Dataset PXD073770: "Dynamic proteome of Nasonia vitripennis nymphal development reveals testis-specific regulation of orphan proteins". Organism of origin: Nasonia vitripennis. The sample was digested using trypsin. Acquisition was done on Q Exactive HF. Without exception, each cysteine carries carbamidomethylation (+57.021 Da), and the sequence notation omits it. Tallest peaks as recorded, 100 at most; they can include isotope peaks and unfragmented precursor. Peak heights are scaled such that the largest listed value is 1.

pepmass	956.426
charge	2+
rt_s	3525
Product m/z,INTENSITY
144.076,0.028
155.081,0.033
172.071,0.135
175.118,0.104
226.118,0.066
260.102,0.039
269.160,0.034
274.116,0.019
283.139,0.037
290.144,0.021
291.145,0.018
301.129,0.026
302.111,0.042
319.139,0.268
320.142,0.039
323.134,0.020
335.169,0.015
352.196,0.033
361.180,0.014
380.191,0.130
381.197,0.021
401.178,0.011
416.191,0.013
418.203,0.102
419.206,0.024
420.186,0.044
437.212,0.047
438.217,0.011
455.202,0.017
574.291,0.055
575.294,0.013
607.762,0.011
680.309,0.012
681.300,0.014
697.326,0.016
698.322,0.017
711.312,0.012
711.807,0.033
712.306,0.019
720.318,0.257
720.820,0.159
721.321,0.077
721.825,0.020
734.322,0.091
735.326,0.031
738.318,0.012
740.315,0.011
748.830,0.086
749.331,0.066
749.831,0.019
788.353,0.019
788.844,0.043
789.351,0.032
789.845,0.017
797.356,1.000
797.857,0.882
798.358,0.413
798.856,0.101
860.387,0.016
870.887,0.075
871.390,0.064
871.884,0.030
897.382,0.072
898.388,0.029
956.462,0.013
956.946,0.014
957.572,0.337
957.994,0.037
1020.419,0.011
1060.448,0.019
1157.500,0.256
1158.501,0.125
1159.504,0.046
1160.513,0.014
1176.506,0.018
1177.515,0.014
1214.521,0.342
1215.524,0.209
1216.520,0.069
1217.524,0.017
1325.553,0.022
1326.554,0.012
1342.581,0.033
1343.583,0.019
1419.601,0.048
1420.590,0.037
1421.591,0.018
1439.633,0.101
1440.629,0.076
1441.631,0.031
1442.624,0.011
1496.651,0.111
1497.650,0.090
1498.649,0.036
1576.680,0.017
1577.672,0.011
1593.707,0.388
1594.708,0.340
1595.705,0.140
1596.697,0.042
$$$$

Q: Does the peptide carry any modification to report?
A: Reportable modification: yes; deamidation on N17.

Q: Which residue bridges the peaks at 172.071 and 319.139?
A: For a gap of 147.068, the match is phenylalanine (F), with residue mass 147.068.

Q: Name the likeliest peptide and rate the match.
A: NGFPGPQGPYYCGVGAN(+0.98)R
Match confidence: 0.99

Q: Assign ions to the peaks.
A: 797.356: y15 2+, 797.857: y15 2+ isotope, 798.358: y15 2+ 2nd isotope, 1593.707: y15, 1214.521: y11, 1594.708: y15 isotope, 319.139: b3, 720.318: y13 2+, 1157.500: y10, 1215.524: y11 isotope, 720.820: y13 2+ isotope, 1595.705: y15 2nd isotope, 172.071: b2, 380.191: int PGPQ, 1158.501: y10 isotope, 1496.651: y14, 175.118: y1, 418.203: y4, 1439.633: y13, 798.856: y15 2+ 3rd isotope, 734.322: y7, 1497.650: y14 isotope, 748.830: y14 2+, 721.321: y13 2+ 2nd isotope, 1440.629: y13 isotope, 870.887: y16 2+, 897.382: y8, 1216.520: y11 2nd isotope, 749.331: y14 2+ isotope, 226.118: int PQ, 871.390: y16 2+ isotope, 574.291: y6, 437.212: int PGPQG, 1159.504: y10 2nd isotope, 788.844: y15-NH3 2+, 302.111: b3-NH3, 1596.697: y15 3rd isotope, 320.142: b3 isotope, 283.139: int GPQ, 1498.649: y14 2nd isotope, 155.081: int PG, 1342.581: y12, 711.807: y13-NH3 2+, 789.351: y15-NH3 2+ isotope, 735.326: y7 isotope, 1441.631: y13 2nd isotope, 871.884: y16 2+ 2nd isotope, 898.388: y8 isotope, 144.076: a2, 301.129: b3-H2O, 419.206: y4 isotope, 1325.553: y12-NH3, 381.197: int PGPQ isotope, 290.144: y2, 721.825: y13 2+ 3rd isotope, 712.306: y13-NH3 2+ isotope, 1060.448: y9, 749.831: y14 2+ 2nd isotope, 1343.583: y12 isotope, 698.322: b7, 455.202: b5-H2O, 789.845: y15-NH3 2+ 2nd isotope, 1217.524: y11 3rd isotope, 1576.680: y15-NH3, 361.180: y3, 681.300: b7-NH3, 1160.513: y10 3rd isotope, 416.191: b4, 575.294: y6 isotope, 738.318: b8-NH3, 1326.554: y12-NH3 isotope, 680.309: b7-H2O, 607.762: y11 2+, 1442.624: y13 3rd isotope, 740.315: y14-NH3 2+, 1577.672: y15-NH3 isotope, 438.217: int PGPQG isotope, 401.178: y4-NH3

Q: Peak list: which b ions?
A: b2, b3, b4 and b7.

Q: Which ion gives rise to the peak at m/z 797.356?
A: m/z: 797.356 | Ion: y15 2+ | Description: the last 15 residues (PGPQGPYYCGVGANR), charge 2+

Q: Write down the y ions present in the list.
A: y1, y2, y3, y4, y6, y7, y8, y9, y10, y11, y12, y13, y14, y15 and y16.